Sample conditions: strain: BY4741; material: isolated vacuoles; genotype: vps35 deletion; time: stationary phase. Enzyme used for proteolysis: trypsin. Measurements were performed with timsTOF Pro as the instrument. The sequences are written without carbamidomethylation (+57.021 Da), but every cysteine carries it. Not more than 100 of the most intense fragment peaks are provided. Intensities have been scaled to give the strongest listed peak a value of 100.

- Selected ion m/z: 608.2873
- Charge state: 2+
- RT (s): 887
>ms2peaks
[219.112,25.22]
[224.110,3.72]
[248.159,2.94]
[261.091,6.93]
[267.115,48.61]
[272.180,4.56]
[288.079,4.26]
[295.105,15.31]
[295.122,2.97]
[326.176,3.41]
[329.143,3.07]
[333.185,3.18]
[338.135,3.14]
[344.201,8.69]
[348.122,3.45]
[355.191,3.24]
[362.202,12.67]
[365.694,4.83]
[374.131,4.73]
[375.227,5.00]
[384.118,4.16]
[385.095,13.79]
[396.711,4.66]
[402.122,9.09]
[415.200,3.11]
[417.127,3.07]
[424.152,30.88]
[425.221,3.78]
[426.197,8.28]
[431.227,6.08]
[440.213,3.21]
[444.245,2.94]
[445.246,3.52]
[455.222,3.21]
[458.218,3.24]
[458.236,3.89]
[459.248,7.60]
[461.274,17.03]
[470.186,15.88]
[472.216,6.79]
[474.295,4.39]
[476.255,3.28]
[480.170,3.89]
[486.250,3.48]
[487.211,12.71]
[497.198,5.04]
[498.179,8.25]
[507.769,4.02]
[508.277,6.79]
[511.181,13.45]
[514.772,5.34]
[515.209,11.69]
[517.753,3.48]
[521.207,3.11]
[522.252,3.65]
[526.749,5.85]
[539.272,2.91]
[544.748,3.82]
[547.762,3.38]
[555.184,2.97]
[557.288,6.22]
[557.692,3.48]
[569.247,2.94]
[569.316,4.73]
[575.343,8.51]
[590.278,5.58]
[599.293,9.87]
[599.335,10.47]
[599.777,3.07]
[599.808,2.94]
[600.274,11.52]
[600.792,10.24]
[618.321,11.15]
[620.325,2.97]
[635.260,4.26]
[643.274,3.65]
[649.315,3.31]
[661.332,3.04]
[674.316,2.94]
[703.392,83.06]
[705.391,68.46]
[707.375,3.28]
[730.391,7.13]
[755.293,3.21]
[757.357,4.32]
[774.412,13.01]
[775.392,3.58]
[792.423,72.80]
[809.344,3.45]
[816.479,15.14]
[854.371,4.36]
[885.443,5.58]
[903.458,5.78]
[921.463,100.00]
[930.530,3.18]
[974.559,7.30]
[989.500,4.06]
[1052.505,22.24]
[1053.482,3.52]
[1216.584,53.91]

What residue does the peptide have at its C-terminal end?
Lysine (K)

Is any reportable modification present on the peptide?
Nope.

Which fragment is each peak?
y2 +TK (248.159) | y3 +N (362.202) | y4 +V (461.274) | y6 +PF (705.391) | y7 +S (792.423) | y7²⁺ (396.711) | y8 +E (921.463) | y9 +M (1052.505) | y9²⁺ (526.749) | b3 +YME (424.152) | b4 +S (511.181) | b7 +PFV (854.371) | y4-NH3 (444.245) | y7-H2O (774.412) | y7-NH3 (775.392) | y8-H2O (903.458) | y9-H2O²⁺ (517.753) | a2 (267.115) | p-NH3²⁺ (599.777) | internal ME (261.091) | internal MES (348.122) | internal SPFV (431.227) | internal PFVN (458.236)

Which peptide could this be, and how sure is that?
#1 YMESPFVNTK - 0.99

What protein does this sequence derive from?
Partitioning protein REP1 (REP1, P03871), residues 137 to 146.

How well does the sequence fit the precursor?
Theoretical m/z = 608.2894, thus error = -3.4 ppm.

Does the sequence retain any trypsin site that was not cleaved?
No site was missed.